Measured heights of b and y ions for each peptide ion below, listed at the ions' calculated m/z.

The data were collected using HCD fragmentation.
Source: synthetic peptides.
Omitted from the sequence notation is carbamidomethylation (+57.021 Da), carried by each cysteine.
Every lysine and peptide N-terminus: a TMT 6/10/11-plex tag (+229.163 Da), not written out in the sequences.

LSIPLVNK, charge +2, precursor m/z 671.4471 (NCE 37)
343.2543 28 b1
376.2757 59 y1
400.2656 4 y5²⁺
430.2863 100 b2
490.3187 21 y2
543.3704 42 b3
589.3871 12 y3
702.4711 3 y4
753.5072 6 b5
799.5239 50 y5
852.5756 3 b6
912.6080 3 y6
999.6400 5 y7

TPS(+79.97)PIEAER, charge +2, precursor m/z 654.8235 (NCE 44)
175.1190 100 y1
304.1616 7 y2
309.1663 2 y5²⁺
331.2179 77 b1
357.6927 2 y6²⁺
375.1987 39 y3
504.2412 14 y4
617.3253 4 y5
714.3781 39 y6

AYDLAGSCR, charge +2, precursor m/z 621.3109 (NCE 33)
175.1190 32 y1
301.2073 26 b1
422.1816 5 y3
464.2707 14 b2
479.2031 6 y4
550.2402 8 y5
579.2976 100 b3
663.3243 84 y6
692.3817 23 b4
763.4188 26 b5
778.3512 13 y7
820.4402 23 b6
907.4723 16 b7
941.4146 29 y8
1067.5029 7 b8